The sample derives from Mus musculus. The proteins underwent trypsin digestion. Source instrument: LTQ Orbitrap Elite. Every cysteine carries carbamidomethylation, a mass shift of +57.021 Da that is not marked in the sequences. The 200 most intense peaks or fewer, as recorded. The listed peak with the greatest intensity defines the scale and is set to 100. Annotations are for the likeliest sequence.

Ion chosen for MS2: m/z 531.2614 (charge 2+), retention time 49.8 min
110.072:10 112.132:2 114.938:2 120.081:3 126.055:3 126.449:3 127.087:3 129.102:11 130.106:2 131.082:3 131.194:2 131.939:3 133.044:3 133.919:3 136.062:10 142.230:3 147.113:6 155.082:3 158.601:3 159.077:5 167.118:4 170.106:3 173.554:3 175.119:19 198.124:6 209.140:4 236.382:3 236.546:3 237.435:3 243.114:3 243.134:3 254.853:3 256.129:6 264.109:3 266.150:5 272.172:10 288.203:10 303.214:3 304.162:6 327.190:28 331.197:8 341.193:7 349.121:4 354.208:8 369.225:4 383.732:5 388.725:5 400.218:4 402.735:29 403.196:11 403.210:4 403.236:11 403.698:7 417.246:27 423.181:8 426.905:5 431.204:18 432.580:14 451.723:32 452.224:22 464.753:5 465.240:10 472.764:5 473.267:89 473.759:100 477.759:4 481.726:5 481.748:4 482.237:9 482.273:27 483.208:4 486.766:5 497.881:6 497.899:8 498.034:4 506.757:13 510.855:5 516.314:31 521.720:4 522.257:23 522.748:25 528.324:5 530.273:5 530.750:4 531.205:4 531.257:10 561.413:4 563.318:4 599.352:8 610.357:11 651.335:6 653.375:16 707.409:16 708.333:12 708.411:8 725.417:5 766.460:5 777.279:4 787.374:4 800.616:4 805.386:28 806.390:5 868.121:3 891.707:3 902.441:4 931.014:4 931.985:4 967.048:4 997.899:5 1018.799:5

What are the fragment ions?
y1	175.119
y2	304.162
y3	417.246
y4	516.314
y5	653.375
y5²⁺	327.190
y6	766.460
y6²⁺	383.732
y3-NH3	400.218
p-H3PO4²⁺	482.273
p-H2O²⁺	522.257
p-NH3²⁺	522.748
imm H	110.072

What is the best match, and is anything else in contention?
QS(+79.97)IHVLER - high, 95%
Likely co-fragmented peptide: TGPPPIS(+79.97)PSK, charge 2, m/z 530.76; its peaks: y1 147.113, b2 159.077, b3 256.129, y3 331.197, b6 563.318, y6 708.333, y7 805.386, y8 902.441